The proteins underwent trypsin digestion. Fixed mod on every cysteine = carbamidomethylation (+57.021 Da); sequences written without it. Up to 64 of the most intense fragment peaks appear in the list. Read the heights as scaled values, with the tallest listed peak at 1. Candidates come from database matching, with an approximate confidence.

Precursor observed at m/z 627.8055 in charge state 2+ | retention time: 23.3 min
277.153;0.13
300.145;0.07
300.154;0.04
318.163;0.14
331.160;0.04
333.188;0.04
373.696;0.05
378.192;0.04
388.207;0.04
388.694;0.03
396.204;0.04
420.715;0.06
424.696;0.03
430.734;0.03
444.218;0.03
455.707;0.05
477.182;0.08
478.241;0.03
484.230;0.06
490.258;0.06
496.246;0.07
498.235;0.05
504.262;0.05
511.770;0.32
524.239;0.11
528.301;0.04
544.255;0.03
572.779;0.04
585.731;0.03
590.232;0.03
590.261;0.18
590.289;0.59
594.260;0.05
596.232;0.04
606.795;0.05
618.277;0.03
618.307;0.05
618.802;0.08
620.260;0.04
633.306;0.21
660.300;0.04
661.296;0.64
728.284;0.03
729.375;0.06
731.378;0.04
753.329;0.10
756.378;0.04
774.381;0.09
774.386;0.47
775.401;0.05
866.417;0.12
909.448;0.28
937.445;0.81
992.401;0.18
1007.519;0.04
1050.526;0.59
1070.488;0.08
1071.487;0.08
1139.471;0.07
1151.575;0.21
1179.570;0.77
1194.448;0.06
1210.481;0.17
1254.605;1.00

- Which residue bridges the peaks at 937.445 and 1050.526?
  Spacing 113.081 -> leucine or isoleucine (L/I), residue mass 113.084.

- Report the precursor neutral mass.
  In daltons, 1253.596, from (m/z − 1.00728) × 2.

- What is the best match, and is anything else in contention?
  - ALSDHHIYLEG	99%

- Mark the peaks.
  y3 at 318.163, y6 at 731.378, y9 at 1070.488, b5 at 524.239, b6 at 661.296, b6 2+ at 331.160, b7 at 774.386, b8 at 937.445, b9 at 1050.526, b10 at 1179.570, b10 2+ at 590.289, y3-H2O at 300.154, b7-H2O at 756.378, a5 at 496.246, a6 at 633.306, a8 at 909.448, a10 at 1151.575, parent-H2O 2+ at 618.802, parent at 1254.605, int(IY) at 277.153, int(HHI) at 388.207, int(SDHH) at 477.182, y9 13C at 1071.487

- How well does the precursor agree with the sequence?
  Compared with the calculated m/z (627.8093), the error amounts to -6.1 ppm.

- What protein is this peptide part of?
  Fructose-bisphosphate aldolase A (ALDOA, P04075, Homo sapiens), residues 216 to 226.

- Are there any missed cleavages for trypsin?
  No missed sites.

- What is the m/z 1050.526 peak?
  m/z 1050.526 is assigned as b9, that is, the first 9 residues (ALSDHHIYL), charge 1+.